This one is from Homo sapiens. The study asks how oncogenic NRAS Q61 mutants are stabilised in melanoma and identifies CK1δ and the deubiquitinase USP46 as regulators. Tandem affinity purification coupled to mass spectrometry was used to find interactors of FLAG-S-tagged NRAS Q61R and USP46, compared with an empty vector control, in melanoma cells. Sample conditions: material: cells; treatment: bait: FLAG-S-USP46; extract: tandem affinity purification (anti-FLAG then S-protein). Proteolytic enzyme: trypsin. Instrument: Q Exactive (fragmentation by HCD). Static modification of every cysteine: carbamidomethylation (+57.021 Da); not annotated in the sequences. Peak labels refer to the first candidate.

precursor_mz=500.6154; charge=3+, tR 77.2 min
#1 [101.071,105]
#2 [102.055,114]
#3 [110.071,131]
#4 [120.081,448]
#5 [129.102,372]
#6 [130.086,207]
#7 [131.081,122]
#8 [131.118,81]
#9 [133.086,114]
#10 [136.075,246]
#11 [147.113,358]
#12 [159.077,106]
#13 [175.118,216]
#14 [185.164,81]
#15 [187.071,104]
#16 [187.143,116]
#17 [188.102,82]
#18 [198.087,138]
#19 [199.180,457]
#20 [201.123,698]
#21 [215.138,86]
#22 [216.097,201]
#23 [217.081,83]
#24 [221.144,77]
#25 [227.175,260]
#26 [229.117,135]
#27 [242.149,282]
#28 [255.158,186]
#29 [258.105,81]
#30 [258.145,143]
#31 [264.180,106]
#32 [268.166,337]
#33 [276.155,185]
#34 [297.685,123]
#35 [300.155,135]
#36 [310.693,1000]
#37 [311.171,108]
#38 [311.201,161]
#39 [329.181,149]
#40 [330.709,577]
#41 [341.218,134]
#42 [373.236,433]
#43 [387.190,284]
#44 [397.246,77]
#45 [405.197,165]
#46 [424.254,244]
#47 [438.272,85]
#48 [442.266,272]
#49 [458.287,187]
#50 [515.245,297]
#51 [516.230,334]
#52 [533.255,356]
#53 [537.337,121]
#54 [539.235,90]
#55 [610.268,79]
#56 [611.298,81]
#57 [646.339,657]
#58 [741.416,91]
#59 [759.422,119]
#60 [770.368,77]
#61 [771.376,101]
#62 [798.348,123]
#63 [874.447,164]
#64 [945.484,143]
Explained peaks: 147.113 y1 +K; 276.155 y2 +E; 405.197 y3 +E; 533.255 y4 +Q; 646.339 y5 +L; 759.422 y6 +I; 874.447 y7 +D; 945.484 y8 +A; 227.175 b2 +LL; 341.218 b3 +N; 442.266 b4 +T; 741.416 b7 +IAD; 129.102 y1-H2O; 130.086 y1-NH3; 258.145 y2-H2O; 387.190 y3-H2O; 515.245 y4-H2O; 516.230 y4-NH3; 424.254 b4-H2O; 537.337 b5-H2O; 199.180 a2; 300.155 int(IAD); 311.171 int(LNT-H2O); 329.181 int(LNT); 101.071 Imm-Q; 102.055 Imm-E
Assignment: LLNTIADILQEEK
Certainty: firm, 99%
Next best: none found
PTMs: none
Formula: C66H114N16O23
Monoisotopic mass: 1498.8243 Da
Share of listed intensity explained: 44%
Backbone bonds with an ion: 11 of 12
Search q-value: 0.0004
Termini: one end was not made by the enzyme